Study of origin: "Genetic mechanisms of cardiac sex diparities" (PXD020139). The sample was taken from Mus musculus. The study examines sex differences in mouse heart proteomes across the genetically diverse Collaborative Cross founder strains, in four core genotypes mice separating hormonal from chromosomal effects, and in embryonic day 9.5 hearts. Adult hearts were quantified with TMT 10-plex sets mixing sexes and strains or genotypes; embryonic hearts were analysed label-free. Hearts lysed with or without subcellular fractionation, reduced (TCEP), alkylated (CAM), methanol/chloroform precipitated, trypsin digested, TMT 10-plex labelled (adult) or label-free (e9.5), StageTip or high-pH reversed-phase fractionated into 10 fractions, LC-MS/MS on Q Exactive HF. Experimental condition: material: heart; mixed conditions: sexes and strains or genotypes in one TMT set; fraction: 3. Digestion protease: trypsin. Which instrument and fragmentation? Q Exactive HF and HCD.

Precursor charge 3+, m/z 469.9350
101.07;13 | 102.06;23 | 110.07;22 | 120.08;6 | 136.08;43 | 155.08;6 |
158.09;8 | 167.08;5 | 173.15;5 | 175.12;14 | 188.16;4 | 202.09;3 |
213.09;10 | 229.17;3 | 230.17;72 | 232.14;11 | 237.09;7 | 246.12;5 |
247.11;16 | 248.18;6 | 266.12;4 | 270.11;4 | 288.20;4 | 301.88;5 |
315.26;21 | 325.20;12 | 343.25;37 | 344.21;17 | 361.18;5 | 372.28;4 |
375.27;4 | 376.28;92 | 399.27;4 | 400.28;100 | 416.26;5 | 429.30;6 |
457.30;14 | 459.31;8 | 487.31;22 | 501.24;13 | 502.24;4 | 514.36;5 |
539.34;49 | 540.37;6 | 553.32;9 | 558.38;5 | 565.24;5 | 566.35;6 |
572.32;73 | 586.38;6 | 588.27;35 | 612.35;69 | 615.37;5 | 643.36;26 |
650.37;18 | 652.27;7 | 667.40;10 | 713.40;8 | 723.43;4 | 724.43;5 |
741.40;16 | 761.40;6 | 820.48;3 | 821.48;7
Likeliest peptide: (+229.16)-LGPN(+0.98)EQYK(+229.16) (confidence 0.98)
Formula: C58[13C]8H104N12[15N]2O19 | Explained intensity: 57% | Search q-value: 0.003 | Protein match: Cytochrome c oxidase subunit NDUFA4 (Ndufa4, Q62425) | Protein positions: 57-64 | Observed mass: 1406.783 Da
Fragment annotation:
- y1, 376.28
- y2, 539.34
- y3, 667.40
- b1, 343.25
- b2, 400.28
- b4, 612.35
- b5, 741.40
- y3-NH3, 650.37
- a1, 315.26
- a2, 372.28
- a5, 713.40
- GP internal, 155.08
- PN(+0.98) internal, 213.09
- GPN(+0.98) internal, 270.11
- imm(Q), 101.07
- imm(E), 102.06
- imm(Y), 136.08
- tag ion, 230.17